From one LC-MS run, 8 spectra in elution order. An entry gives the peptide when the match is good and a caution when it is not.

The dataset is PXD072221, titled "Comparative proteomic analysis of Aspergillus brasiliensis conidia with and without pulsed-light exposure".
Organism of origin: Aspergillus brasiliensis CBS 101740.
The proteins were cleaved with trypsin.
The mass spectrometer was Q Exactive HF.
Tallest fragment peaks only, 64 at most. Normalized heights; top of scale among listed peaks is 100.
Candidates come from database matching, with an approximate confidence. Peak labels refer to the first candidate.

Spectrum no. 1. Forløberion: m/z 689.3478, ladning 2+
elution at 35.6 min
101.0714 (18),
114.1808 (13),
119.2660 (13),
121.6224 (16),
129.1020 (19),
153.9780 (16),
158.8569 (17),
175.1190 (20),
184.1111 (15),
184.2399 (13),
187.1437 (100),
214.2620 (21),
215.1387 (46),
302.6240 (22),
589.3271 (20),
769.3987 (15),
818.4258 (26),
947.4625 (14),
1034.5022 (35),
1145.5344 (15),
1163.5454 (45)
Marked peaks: y1 175.1190, y7 818.4258, y8 947.4625, y9 1034.5022, y10 1163.5454, b2 215.1387, y10-H2O 1145.5344, a2 187.1437, immonium Q 101.0714
Suggested sequence: TLESESQTLAE[+14.0157]R - 0.20; else TLESE[+14.0157]SQTLAER - 0.05

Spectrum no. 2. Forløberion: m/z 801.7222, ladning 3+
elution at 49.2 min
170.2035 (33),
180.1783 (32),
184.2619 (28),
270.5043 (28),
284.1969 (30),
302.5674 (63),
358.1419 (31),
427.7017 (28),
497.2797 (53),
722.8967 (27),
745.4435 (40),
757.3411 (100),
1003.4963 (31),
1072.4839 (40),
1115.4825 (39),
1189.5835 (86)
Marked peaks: y6 745.4435, y10 1189.5835, b7 757.3411, b8^2+ 427.7017, int PME 358.1419
Suggested sequence: TRSPDEAPMEVDDDVTDLKLR isolated at M+1 - 0.60

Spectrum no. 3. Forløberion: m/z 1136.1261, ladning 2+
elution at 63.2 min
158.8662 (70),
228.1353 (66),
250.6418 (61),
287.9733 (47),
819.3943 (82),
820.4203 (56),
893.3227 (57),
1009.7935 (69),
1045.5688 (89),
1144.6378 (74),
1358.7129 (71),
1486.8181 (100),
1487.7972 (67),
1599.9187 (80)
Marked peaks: y8 819.3943, y10 1045.5688, y11 1144.6378, y13 1358.7129, y14 1486.8181, y15 1599.9187, b2 228.1353
Suggested sequence: VQVDTQLKDVVILGNVSSEAR isolated at M+1 - 0.90
Calculated mass: 2269.2278 Da; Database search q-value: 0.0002

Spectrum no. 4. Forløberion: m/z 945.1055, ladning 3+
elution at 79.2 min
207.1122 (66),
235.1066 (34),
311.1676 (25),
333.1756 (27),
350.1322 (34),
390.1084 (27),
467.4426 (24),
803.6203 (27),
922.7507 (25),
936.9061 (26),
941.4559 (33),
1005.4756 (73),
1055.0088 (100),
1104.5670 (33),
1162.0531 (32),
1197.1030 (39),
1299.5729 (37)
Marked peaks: y3 333.1756, y17^2+ 1005.4756, y18^2+ 1055.0088, b2 235.1066, b3 350.1322, a2 207.1122, int DC[+57.0215]N 390.1084
Suggested sequence: AYDC[+57.0215]NVVENTTSWLFGRNEIEGEK isolated at M+2 - 0.55; else AYDC[+57.0215]N[+0.9840]VVENTTSWLFGRNEIEGEK isolated at M+1 - 0.30

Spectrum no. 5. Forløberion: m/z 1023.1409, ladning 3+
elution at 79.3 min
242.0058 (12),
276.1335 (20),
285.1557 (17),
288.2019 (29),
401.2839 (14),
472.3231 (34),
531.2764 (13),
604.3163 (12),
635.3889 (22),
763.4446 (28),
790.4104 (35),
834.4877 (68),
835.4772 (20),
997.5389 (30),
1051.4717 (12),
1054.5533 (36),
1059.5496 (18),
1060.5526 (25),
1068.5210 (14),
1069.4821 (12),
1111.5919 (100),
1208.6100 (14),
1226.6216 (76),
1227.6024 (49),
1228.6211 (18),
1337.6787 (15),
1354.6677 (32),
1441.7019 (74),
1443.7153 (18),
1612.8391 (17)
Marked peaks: y2 288.2019, y3 401.2839, y4 472.3231, y5 635.3889, y6 763.4446, y7 834.4877, y8 997.5389, y9 1054.5533, y10 1111.5919, y11 1226.6216, y12 1354.6677, y13 1441.7019, y11-H2O 1208.6100, y20-NH3^2+ 1068.5210, int QF 276.1335, int ING 285.1557
Suggested sequence: GQFQYC[+57.0215]ENEAINGLSQDGGYAQYALLR isolated at M+2 - 0.55; else GQFQYC[+57.0215]ENEAIN[+0.9840]GLSQDGGYAQYALLR isolated at M+1 - 0.25; else GQFQYC[+57.0215]EN[+0.9840]EAINGLSQDGGYAQYALLR isolated at M+1 - 0.05

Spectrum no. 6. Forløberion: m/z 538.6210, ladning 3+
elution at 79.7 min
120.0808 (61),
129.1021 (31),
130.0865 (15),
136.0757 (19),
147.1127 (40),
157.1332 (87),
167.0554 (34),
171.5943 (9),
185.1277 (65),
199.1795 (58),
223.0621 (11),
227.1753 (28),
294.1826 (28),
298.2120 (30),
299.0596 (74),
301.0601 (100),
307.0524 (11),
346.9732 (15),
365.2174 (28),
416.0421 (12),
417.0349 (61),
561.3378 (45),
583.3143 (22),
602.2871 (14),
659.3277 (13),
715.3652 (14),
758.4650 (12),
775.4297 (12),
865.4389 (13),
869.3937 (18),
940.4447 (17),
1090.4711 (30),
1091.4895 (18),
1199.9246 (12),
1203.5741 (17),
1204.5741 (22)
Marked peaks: y1 147.1127, y2 294.1826, y3 365.2174, y5 561.3378, y10 1090.4711, y11 1203.5741, y11^2+ 602.2871, y13^2+ 715.3652, b2 185.1277, b3 298.2120, b8 775.4297, y1-H2O 129.1021, y1-NH3 130.0865, a2 157.1332, int II-CO 199.1795, int II 227.1753, immonium F 120.0808, immonium Y 136.0757, y11 isotope 1204.5741
Suggested sequence: IAIIIGDGYDPVAFK plus a sodium ion in place of a proton (+21.982 Da), site not determined - 0.90

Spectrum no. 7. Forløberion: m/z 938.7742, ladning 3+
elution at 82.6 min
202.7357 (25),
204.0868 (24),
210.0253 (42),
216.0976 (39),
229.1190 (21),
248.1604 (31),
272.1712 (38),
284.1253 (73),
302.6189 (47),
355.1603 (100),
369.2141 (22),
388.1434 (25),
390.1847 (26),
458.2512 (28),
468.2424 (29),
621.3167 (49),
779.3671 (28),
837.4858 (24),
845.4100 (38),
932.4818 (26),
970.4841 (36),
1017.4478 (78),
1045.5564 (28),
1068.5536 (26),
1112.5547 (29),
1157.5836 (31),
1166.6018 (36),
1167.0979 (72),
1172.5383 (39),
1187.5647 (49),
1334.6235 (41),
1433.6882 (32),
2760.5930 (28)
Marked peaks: y2 272.1712, y3 458.2512, y4 621.3167, y6 845.4100, y8 1017.4478, y10 1187.5647, y11 1334.6235, y12 1433.6882, b2 216.0976, b4 388.1434
Suggested sequence: NTGDLDLSSIN[+0.9840]YSVFGLGDSHYWPR - 0.45; else NTGDLDLSSINYSVFGLGDSHYWPR isolated at M+1 - 0.45

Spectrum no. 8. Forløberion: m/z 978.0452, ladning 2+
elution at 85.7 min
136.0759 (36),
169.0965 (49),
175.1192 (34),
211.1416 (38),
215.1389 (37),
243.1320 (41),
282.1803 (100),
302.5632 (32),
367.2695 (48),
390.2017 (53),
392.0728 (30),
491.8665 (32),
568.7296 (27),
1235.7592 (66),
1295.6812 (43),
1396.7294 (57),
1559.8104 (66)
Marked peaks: y1 175.1192, y10 1295.6812, y11 1396.7294, y12 1559.8104, b2 211.1416, b3 282.1803, int PA 169.0965, int EL-CO 215.1389, int EL 243.1320, immonium Y 136.0759
Suggested sequence: LPAIYTELEVNYFLLR isolated at M+1 - 0.90
Calculated mass: 1953.0612 Da; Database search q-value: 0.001